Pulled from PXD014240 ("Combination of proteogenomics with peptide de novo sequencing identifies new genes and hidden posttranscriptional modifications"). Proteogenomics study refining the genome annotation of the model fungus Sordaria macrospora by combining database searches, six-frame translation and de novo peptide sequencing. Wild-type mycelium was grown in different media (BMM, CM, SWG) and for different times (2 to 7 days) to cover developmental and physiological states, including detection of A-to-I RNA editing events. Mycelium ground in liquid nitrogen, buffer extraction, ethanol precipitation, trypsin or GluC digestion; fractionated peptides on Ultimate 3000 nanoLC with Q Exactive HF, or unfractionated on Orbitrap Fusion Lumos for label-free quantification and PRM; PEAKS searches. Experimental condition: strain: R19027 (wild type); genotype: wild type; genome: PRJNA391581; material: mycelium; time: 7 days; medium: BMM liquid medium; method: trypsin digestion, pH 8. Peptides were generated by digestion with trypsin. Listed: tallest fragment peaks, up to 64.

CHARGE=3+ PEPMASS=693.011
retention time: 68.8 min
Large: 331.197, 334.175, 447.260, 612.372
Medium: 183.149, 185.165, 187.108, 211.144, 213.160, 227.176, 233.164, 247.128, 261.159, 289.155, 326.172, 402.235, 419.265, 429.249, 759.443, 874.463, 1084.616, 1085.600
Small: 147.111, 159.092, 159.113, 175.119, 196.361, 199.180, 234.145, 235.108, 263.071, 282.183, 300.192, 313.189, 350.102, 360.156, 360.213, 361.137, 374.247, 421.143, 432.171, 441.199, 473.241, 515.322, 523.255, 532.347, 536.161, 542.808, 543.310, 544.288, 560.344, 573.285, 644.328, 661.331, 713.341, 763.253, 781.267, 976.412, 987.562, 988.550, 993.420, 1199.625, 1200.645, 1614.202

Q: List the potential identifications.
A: IVSSADASM[Oxidation]DPIDFPIAPSK
How sure: 99%

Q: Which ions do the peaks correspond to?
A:
mz,ion
331.197,y3
612.372,y6
185.165,a2
874.463,y8
759.443,y7
402.235,y4
213.160,b2
326.172,internal DPI
1084.616,y10
429.249,internal FPIA
282.183,b3-H2O
350.102,internal SM[Oxidation]D
644.328,b7
993.420,b10
147.111,y1
234.145,y2
361.137,internal SSAD
515.322,y5
421.143,internal DASM[Oxidation]
441.199,internal DPID
473.241,internal PIDF
360.156,internal DFP
987.562,y9
313.189,y3-H2O
1199.625,y11
713.341,b8-H2O
573.285,b6
300.192,b3
542.808,y10^2

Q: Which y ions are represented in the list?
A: y1, y2, y3, y4, y5, y6, y7, y8, y9, y10 and y11.

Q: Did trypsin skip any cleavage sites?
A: None present.

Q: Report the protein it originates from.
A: acetyl-CoA C-acetyltransferase (SMACR_04779, A0A8S9A127), residues 312 to 331.